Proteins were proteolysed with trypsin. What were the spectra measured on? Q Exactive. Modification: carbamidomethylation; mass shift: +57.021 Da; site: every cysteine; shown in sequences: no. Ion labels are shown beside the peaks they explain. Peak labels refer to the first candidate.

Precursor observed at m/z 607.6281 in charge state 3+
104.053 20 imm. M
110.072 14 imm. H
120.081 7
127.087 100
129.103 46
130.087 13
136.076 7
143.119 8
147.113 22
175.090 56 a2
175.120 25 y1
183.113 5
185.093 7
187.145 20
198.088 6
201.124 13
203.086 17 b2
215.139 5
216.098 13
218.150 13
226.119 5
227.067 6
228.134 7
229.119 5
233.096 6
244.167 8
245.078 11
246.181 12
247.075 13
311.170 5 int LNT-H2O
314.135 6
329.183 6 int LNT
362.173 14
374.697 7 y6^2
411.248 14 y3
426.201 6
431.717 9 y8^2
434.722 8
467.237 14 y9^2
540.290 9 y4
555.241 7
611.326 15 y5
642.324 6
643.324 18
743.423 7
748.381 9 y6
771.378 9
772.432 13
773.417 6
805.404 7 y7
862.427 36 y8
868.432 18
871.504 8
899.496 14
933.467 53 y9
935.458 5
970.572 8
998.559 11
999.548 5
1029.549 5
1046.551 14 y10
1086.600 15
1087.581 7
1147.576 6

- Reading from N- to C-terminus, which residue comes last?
  Arginine (R)

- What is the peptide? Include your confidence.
  AMEDLNTLAGGHAEHVR
Match confidence: 99%